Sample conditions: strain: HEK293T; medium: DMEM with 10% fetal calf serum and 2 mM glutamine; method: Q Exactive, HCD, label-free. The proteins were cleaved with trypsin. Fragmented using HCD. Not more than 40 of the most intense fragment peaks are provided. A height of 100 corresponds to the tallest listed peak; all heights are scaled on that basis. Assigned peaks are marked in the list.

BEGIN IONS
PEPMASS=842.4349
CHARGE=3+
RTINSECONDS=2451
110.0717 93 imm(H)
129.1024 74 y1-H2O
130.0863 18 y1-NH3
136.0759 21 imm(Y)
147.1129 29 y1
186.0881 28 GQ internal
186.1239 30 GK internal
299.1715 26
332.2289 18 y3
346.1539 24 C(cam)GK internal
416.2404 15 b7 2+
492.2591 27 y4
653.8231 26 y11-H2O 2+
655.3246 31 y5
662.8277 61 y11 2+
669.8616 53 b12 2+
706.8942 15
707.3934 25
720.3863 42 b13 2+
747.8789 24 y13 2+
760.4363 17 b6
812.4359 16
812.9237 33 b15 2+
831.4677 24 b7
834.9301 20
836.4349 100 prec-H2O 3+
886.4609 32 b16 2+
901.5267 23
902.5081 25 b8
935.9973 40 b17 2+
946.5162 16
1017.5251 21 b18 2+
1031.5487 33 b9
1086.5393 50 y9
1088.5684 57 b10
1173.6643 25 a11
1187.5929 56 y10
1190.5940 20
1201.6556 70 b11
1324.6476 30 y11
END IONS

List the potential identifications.
RTELFIAAEGIHTGQFVYC(cam)GKK 0.99

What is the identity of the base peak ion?
m/z 836.4349 represents prec-H2O 3+, namely the whole peptide after loss of water.